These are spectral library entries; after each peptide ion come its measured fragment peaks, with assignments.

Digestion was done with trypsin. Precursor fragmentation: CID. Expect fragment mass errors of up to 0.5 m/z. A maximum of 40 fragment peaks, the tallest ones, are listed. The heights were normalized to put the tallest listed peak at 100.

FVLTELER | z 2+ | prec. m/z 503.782
x:175.23; intensity:2
x:219.16; intensity:18; assignment:a2
x:220.10; intensity:1
x:221.15; intensity:2
x:247.07; intensity:23; assignment:b2
x:248.20; intensity:2
x:281.09; intensity:18
x:282.15; intensity:3
x:298.74; intensity:1
x:304.20; intensity:4; assignment:y2
x:315.25; intensity:3; assignment:y5-H2O 2+
x:341.04; intensity:2
x:360.19; intensity:7; assignment:b3
x:371.89; intensity:1
x:380.89; intensity:3; assignment:y6 2+
x:415.14; intensity:4
x:416.23; intensity:1
x:417.39; intensity:6; assignment:y3
x:418.43; intensity:1; assignment:y3 13C
x:443.17; intensity:1
x:460.67; intensity:1
x:461.40; intensity:2
x:485.15; intensity:2
x:486.16; intensity:2
x:494.98; intensity:34; assignment:p-H2O 2+
x:546.37; intensity:7; assignment:y4
x:572.31; intensity:1
x:590.36; intensity:3; assignment:b5
x:647.42; intensity:30; assignment:y5
x:648.54; intensity:5; assignment:y5 13C
x:703.46; intensity:2; assignment:b6
x:742.52; intensity:2; assignment:y6-H2O
x:760.53; intensity:100; assignment:y6
x:761.58; intensity:22; assignment:y6 13C
x:814.41; intensity:1
x:832.35; intensity:3; assignment:b7
Confidence: 99%